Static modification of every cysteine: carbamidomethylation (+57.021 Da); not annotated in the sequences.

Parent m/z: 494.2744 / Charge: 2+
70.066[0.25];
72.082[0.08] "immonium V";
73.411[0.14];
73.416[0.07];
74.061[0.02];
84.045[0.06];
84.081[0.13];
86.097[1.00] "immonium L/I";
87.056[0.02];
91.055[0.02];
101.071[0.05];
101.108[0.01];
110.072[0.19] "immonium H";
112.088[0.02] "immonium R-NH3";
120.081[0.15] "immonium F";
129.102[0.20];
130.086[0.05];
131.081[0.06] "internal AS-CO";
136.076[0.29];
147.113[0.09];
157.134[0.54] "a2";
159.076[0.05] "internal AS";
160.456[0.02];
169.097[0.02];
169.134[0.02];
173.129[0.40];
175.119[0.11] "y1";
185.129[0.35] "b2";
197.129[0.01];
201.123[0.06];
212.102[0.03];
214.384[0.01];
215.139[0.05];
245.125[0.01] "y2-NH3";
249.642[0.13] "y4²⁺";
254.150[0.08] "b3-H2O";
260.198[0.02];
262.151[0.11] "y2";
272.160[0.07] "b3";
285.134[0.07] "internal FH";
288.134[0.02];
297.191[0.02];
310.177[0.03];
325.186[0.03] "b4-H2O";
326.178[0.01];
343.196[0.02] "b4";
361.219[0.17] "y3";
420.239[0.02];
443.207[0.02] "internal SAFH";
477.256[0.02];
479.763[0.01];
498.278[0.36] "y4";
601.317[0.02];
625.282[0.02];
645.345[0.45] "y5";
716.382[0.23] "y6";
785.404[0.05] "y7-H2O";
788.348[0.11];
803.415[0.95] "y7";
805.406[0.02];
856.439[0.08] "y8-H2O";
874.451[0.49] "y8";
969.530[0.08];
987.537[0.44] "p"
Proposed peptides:
#1 LASAFHVSR (secure)
Mods: none
Formula: C44H70N14O12
Calculated mass: 986.5298 Da
Intensity explained: 72%
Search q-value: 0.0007
Taxon: Nematostella vectensis
Measured neutral mass: 986.534 Da

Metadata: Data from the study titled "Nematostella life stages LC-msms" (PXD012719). Sample species: Nematostella vectensis. The proteins were cleaved with trypsin. Tandem mass spectra were obtained on Q Exactive. The peak lists were processed by MaxQuant, which moves fragments of known charge to their 1+ m/z.